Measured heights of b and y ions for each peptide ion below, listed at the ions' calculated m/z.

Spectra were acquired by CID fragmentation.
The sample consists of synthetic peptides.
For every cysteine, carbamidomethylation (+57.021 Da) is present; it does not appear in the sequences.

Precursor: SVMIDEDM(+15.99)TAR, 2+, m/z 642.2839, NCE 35
	187.11, 2% b2
	246.16, 3% y2
	305.14, 1% y5^2+
	318.15, 20% b3
	347.20, 5% y3
	427.17, 1% y7^2+
	431.23, 13% b4
	483.71, 4% y8^2+
	494.24, 5% y4
	546.26, 5% b5
	549.23, 100% y9^2+
	598.77, 6% y10^2+
	609.27, 12% y5
	675.30, 3% b6
	738.31, 14% y6
	790.33, 3% b7
	853.34, 76% y7
	937.36, 4% b8
	966.42, 33% y8
	1038.41, 2% b9
	1097.46, 20% y9
	1109.45, 2% b10
	1196.53, 1% y10

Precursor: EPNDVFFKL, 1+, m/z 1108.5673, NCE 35
	407.27, 4% y3
	456.17, 2% b4
	554.33, 40% y4
	555.24, 22% b5
	653.40, 36% y5
	702.31, 34% b6
	768.43, 15% y6
	849.38, 55% b7
	882.47, 31% y7
	977.47, 75% b8
	979.52, 100% y8

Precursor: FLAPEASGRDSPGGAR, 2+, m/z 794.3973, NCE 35
	246.16, 1% y2
	261.16, 4% b2
	303.18, 1% y3
	332.20, 2% b3
	360.20, 3% y4
	408.21, 1% y8^2+
	429.25, 1% b4
	436.72, 1% y9^2+
	457.25, 10% y5
	465.25, 1% b9^2+
	480.24, 1% y10^2+
	515.75, 20% y11^2+
	544.28, 92% y6
	558.29, 1% b5
	566.28, 1% b11^2+
	580.28, 5% y12^2+
	628.80, 19% y13^2+
	629.33, 19% b6
	643.31, 1% b13^2+
	659.31, 7% y7
	664.32, 11% y14^2+
	716.36, 1% b7
	720.86, 2% y15^2+
	773.38, 2% b8
	815.41, 1% y8
	872.43, 1% y9
	929.48, 4% b9
	959.47, 1% y10
	1030.50, 2% y11
	1044.51, 100% b10
	1131.54, 6% b11
	1159.55, 1% y12
	1228.60, 1% b12
	1256.60, 2% y13
	1285.62, 1% b13
	1327.63, 1% y14
	1342.64, 1% b14
	1413.68, 6% b15
	1440.72, 1% y15

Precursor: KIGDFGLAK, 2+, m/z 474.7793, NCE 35
	147.11, 3% y1
	194.63, 1% y4^2+
	207.62, 1% b4^2+
	218.15, 5% y2
	242.19, 5% b2
	268.17, 1% y5^2+
	281.16, 1% b5^2+
	299.21, 1% b3
	331.23, 1% y3
	354.19, 1% y7^2+
	366.21, 1% b7^2+
	388.26, 3% y4
	401.73, 1% b8^2+
	410.73, 1% y8^2+
	414.23, 23% b4
	535.32, 50% y5
	561.30, 3% b5
	618.32, 1% b6
	650.35, 4% y6
	707.37, 100% y7
	731.41, 8% b7
	802.45, 17% b8
	820.46, 88% y8

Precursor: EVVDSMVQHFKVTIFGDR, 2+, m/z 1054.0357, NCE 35
	328.19, 2% b3
	347.17, 2% y3
	443.21, 3% b4
	494.24, 19% y4
	513.24, 2% b9^2+
	530.25, 6% b5
	586.77, 2% b10^2+
	607.32, 7% y5
	610.33, 11% y10^2+
	661.29, 6% b6
	674.36, 7% y11^2+
	700.36, 12% b12^2+
	708.37, 30% y6
	750.88, 6% b13^2+
	760.35, 11% b7
	789.42, 10% y13^2+
	807.42, 16% b14^2+
	807.44, 16% y7
	832.93, 87% y14^2+
	888.41, 12% b8
	890.45, 28% y15^2+
	935.53, 30% y8
	939.98, 15% y16^2+
	989.51, 24% y17^2+
	1082.60, 100% y9
	1172.54, 16% b10
	1219.66, 45% y10
	1300.64, 10% b11
	1347.72, 21% y11
	1399.70, 7% b12
	1446.79, 11% y12
	1577.83, 6% y13
	1613.84, 3% b14
	1664.86, 3% y14
	1760.90, 2% b15
	1779.88, 1% y15
	1817.93, 1% b16
	1878.95, 1% y16
	1932.95, 11% b17

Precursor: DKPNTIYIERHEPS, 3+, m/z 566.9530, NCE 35
	171.09, 1% b3^2+
	203.10, 4% y2
	228.12, 1% b4^2+
	235.11, 1% y4^2+
	244.13, 2% b2
	278.64, 1% b5^2+
	313.16, 2% y5^2+
	332.15, 1% y3
	335.18, 1% b6^2+
	341.18, 1% b3
	377.68, 1% y6^2+
	434.22, 1% y7^2+
	455.22, 1% b4
	469.20, 1% y4
	473.26, 1% b8^2+
	515.75, 2% y8^2+
	537.78, 1% b9^2+
	556.27, 1% b5
	572.29, 1% y9^2+
	615.83, 1% b10^2+
	622.82, 1% y10^2+
	625.31, 1% y5
	669.36, 1% b6
	679.84, 1% y11^2+
	684.36, 2% b11^2+
	728.36, 100% y12^2+
	748.88, 20% b12^2+
	754.35, 2% y6
	792.41, 1% y13^2+
	797.40, 1% b13^2+
	832.42, 1% b7
	867.43, 1% y7
	945.50, 1% b8
	1030.50, 2% y8
	1074.55, 1% b9
	1143.58, 1% y9
	1230.65, 1% b10
	1244.63, 1% y10
	1358.67, 1% y11

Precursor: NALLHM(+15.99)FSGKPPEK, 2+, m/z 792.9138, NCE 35
	276.16, 2% y2
	299.17, 16% b3
	373.21, 12% y3
	412.26, 5% b4
	422.21, 3% b7^2+
	445.24, 4% y8^2+
	465.73, 4% b8^2+
	470.26, 100% y4
	549.31, 40% b5
	558.29, 2% b10^2+
	587.29, 25% y10^2+
	598.36, 12% y5
	606.81, 10% b11^2+
	655.34, 24% b12^2+
	655.38, 24% y6
	696.35, 38% b6
	700.37, 40% y12^2+
	719.86, 29% b13^2+
	742.41, 36% y7
	843.42, 9% b7
	889.48, 45% y8
	930.45, 22% b8
	987.47, 9% b9
	1036.51, 24% y9
	1115.57, 91% b10
	1173.57, 20% y10
	1212.62, 9% b11
	1286.66, 14% y11
	1309.67, 8% b12
	1399.74, 1% y12
	1438.71, 8% b13

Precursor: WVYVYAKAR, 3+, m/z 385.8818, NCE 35
	175.12, 2% y1
	187.63, 1% y3^2+
	223.15, 1% y4^2+
	246.16, 3% y2
	286.15, 10% b2
	304.68, 4% y5^2+
	354.21, 8% y6^2+
	374.25, 12% y3
	435.75, 100% y7^2+
	445.29, 3% y4
	449.22, 1% b3
	455.74, 1% b7^2+
	485.28, 34% y8^2+
	491.26, 1% b8^2+
	548.29, 1% b4
	608.35, 4% y5
	707.42, 1% y6
	711.35, 1% b5
	782.39, 1% b6
	870.48, 1% y7
	910.48, 1% b7

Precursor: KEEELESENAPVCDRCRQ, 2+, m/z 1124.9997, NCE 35
	387.19, 1% b3
	463.21, 3% y3
	516.23, 1% b4
	580.26, 1% b10^2+
	581.27, 2% y9^2+
	619.31, 29% y4
	629.31, 3% b5
	638.29, 5% y10^2+
	678.32, 1% b12^2+
	734.34, 2% y5
	746.33, 20% y12^2+
	758.34, 13% b13^2+
	758.36, 13% b6
	810.85, 3% y13^2+
	845.39, 4% b7
	867.39, 36% y14^2+
	894.37, 1% y6
	931.91, 31% y15^2+
	973.91, 6% b16^2+
	974.43, 15% b8
	993.44, 1% y7
	996.43, 60% y16^2+
	1051.97, 75% b17^2+
	1060.95, 100% y17^2+
	1088.47, 11% b9
	1090.49, 8% y8
	1159.51, 18% b10
	1161.53, 2% y9
	1256.56, 1% b11
	1275.57, 8% y10
	1355.63, 3% b12
	1404.61, 1% y11
	1491.64, 7% y12
	1515.66, 2% b13
	1620.69, 1% y13
	1630.69, 44% b14
	1733.77, 1% y14
	1786.79, 4% b15
	1946.82, 1% b16

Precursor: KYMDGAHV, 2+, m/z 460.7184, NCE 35
	249.62, 1% y5^2+
	255.15, 11% y2
	269.62, 1% b4^2+
	292.17, 6% b2
	298.13, 1% b5^2+
	315.14, 1% y6^2+
	326.18, 1% y3
	333.65, 2% b6^2+
	383.20, 26% y4
	396.67, 1% y7^2+
	402.18, 100% b7^2+
	423.21, 5% b3
	498.23, 10% y5
	538.23, 22% b4
	595.25, 2% b5
	629.27, 34% y6
	666.29, 16% b6
	792.33, 89% y7
	803.35, 10% b7

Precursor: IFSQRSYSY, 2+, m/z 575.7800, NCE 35
	182.08, 100% y1
	261.16, 24% b2
	269.11, 26% y2
	316.68, 4% b5^2+
	338.16, 3% y5^2+
	348.19, 8% b3
	432.18, 6% y3
	441.73, 3% b7^2+
	445.70, 10% y7^2+
	476.25, 25% b4
	485.24, 24% b8^2+
	519.21, 11% y4
	519.24, 11% y8^2+
	632.35, 7% b5
	675.31, 7% y5
	719.38, 6% b6
	803.37, 4% y6
	882.45, 41% b7
	890.40, 72% y7
	969.48, 23% b8
	1037.47, 4% y8

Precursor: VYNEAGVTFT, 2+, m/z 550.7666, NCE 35
	263.14, 66% b2
	267.13, 6% y2
	368.18, 22% y3
	377.18, 17% b3
	467.25, 9% y4
	506.22, 100% b4
	524.27, 38% y5
	577.26, 96% b5
	595.31, 22% y6
	634.28, 13% b6
	724.35, 10% y7
	733.35, 81% b7
	834.40, 14% b8
	838.39, 63% y8
	981.47, 7% b9
	1001.46, 4% y9